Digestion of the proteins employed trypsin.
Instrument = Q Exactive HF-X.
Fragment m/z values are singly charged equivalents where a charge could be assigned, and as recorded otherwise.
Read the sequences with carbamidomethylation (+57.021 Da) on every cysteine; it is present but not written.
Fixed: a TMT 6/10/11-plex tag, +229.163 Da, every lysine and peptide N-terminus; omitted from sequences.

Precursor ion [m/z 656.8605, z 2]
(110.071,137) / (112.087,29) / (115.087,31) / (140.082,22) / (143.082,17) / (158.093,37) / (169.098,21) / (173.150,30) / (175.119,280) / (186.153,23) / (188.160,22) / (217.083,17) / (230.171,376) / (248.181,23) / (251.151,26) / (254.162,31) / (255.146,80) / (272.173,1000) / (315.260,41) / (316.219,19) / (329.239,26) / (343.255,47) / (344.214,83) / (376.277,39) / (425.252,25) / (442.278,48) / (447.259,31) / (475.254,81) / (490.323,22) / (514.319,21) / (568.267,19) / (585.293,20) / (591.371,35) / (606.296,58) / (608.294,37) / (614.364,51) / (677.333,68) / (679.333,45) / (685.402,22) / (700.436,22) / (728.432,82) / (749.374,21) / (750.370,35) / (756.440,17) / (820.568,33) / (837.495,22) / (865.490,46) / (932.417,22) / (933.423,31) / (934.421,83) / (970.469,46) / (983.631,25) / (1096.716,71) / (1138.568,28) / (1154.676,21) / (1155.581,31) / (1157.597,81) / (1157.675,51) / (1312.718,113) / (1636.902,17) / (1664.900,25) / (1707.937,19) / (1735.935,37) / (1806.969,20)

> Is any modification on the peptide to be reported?
Negative.

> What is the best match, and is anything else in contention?
IFTHHLCR [near certain, 99%]

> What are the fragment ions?
| m/z | ion |
|---|---|
| 110.071 | imm(H) |
| 112.087 | imm(R-17) |
| 158.093 | y1-17 |
| 175.119 | y1 |
| 230.171 | tag ion |
| 315.260 | a1 |
| 343.255 | b1 |
| 490.323 | b2 |
| 568.267 | y4-17 |
| 585.293 | y4 |
| 591.371 | b3 |
| 700.436 | a4 |
| 728.432 | b4 |
| 837.495 | a5 |
| 865.490 | b5 |
| 970.469 | y7 |
| 1312.718 | precursor |